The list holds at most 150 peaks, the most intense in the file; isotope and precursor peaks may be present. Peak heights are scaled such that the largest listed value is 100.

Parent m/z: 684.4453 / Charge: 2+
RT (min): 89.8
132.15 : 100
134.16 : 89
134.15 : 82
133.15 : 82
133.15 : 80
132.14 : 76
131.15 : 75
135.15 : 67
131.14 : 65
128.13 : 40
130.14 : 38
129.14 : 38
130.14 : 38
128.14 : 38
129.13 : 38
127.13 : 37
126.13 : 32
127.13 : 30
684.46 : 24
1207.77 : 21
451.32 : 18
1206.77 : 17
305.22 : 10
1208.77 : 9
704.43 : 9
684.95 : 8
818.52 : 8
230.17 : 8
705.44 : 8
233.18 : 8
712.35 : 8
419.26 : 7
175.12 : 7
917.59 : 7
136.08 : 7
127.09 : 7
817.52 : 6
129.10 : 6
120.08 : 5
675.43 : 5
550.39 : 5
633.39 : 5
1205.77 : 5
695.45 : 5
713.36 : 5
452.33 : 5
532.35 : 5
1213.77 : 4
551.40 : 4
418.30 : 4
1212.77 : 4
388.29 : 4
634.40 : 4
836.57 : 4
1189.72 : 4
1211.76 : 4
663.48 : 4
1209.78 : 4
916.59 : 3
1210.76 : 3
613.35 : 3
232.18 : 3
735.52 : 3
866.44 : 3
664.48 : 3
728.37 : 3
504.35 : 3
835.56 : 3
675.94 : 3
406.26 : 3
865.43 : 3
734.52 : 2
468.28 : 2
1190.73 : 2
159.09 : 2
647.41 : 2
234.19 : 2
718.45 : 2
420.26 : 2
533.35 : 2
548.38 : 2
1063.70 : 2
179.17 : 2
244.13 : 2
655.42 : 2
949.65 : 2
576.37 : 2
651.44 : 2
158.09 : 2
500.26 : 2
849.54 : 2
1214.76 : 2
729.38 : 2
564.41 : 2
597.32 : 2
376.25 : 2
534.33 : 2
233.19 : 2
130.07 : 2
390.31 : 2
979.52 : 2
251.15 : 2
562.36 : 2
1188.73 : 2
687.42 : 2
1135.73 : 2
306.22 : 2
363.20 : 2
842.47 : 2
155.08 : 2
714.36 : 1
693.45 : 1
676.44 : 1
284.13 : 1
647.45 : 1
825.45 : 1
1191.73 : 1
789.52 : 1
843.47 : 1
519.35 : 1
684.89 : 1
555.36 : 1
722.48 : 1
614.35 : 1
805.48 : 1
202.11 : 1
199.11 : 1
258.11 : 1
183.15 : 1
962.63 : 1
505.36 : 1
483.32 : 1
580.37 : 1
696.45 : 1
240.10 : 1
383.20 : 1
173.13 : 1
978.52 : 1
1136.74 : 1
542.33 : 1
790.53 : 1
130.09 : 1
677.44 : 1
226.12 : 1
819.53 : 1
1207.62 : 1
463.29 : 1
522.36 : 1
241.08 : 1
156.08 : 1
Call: (tmtpro)-TLGVLEK(tmtpro)
Confidence: 0.90
Alternatives: n/a
Modified residues: a TMTpro tag on the N-terminus and a TMTpro tag on K7; Calculated monoisotopic mass: 1366.8681 Da; Error: +5.8 ppm; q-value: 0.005; Measured neutral mass: 1366.876 Da; Residues whose order the peaks leave open: none
Identified fragments: 126.13 [reporter], 127.13 [reporter], 127.13 [reporter], 128.13 [reporter], 128.14 [reporter], 129.13 [reporter], 129.14 [reporter], 130.14 [reporter], 130.14 [reporter], 131.14 [reporter], 131.15 [reporter], 132.14 [reporter], 132.15 [reporter], 133.15 [reporter], 133.15 [reporter], 134.15 [reporter], 134.16 [reporter], 135.15 [reporter], 305.22 [whole tag], 306.22 [whole tag isotope], 406.26 [b1], 451.32 [y1], 452.33 [y1 isotope], 519.35 [b2], 548.38 [a3], 562.36 [y2-H2O], 576.37 [b3], 580.37 [y2], 647.45 [a4], 675.43 [b4], 676.44 [b4 isotope], 677.44 [b4 2nd isotope], 693.45 [y3], 849.54 [y5], 962.63 [y6]

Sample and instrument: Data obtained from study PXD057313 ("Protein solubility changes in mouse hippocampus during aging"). Source organism: Mus musculus. Recorded for this sample: run type: fraction series; material: hippocampus; fraction: 15. Proteins were cut into peptides with trypsin. Instrument used: Orbitrap Exploris 480. Fragmentation used: HCD.